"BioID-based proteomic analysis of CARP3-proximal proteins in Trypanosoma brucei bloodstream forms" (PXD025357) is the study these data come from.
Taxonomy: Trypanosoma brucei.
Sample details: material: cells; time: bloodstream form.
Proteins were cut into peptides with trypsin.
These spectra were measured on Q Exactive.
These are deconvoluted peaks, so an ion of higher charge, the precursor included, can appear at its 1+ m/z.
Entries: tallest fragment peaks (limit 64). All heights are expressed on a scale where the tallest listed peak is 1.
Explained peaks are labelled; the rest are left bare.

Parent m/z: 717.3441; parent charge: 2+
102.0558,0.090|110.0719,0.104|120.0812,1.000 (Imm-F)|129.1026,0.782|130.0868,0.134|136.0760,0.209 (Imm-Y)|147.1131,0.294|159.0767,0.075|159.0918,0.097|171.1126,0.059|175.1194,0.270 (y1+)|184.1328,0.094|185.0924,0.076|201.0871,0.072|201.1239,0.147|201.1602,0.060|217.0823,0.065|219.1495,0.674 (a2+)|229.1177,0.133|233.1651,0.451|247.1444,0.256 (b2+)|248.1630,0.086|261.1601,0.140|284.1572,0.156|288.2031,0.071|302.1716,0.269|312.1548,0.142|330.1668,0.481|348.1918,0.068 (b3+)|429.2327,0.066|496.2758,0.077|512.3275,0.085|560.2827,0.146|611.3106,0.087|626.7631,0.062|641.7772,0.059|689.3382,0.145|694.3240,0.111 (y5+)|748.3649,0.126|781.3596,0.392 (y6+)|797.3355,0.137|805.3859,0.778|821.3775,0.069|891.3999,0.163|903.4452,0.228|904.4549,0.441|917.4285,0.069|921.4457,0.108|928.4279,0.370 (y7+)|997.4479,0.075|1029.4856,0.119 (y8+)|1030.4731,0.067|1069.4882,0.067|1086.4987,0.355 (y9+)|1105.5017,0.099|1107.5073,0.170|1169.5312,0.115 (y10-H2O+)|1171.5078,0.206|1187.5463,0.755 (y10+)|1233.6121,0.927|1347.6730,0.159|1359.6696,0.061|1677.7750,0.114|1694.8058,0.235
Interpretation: FVTGTFSNQYNR
Assignment confidence: 99%
Modifications: none
Chemical formula: C64H92N18O20
Source protein: Small GTPase, putative (Tb10.6k15.1990, Q38AB6)
Species: Trypanosoma brucei
Stretches of unproven order: F1-V2, N8-N11